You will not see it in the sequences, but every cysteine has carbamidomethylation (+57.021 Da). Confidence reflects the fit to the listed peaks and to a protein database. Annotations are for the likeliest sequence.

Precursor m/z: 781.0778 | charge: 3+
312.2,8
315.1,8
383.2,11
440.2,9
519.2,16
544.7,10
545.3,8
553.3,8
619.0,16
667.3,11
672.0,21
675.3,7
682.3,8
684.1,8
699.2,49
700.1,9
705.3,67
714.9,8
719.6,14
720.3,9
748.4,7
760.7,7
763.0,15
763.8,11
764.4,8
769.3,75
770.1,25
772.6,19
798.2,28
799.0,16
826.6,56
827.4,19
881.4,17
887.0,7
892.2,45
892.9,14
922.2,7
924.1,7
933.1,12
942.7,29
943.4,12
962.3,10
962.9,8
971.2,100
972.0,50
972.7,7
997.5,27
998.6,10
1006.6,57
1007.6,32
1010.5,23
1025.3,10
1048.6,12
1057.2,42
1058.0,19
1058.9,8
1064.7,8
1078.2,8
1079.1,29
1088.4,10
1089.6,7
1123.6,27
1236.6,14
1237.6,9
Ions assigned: 720.3 [y_6]; 769.3 [y_14++]; 798.2 [y_15++ +G]; 826.6 [y_16++ +G]; 892.2 [y_17++ +M]; 942.7 [y_18++ +T]; 971.2 [y_19++ +G]; 1006.6 [y_20++ +A]; 1057.2 [y_21++ +T]; 714.9 [b_15++]; 675.3 [y_12-H2O++]; 760.7 [y_14-H2O++]; 383.2 [b_4-H2O]; 440.2 [b_5-H2O]; 705.3 [y_21+++ or b_15-H2O++]
Peptide call: DLTAGTMGGVAQLLVGHPFDTIK
Conf.: 99%
Not ruled out: none
Mods: none | Calculated mass: 2340.2148 Da | Precursor mass error: -1.4 ppm | Cleavages seen: 10 of 22 | Protein match: Mitochondrial carnitine/acylcarnitine carrier-like protein (KP509_30G033000, A0A8T2R3E1) | Species: Ceratopteris richardii

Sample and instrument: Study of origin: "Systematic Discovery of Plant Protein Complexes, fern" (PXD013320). Biological source: Ceratopteris richardii. Conditions of this sample: run type: fraction series; material: frond extract; extract: native extract, size exclusion chromatography. The digestion used trypsin. Instrument | Orbitrap Fusion. Fragment m/z values are accurate only to about 0.5.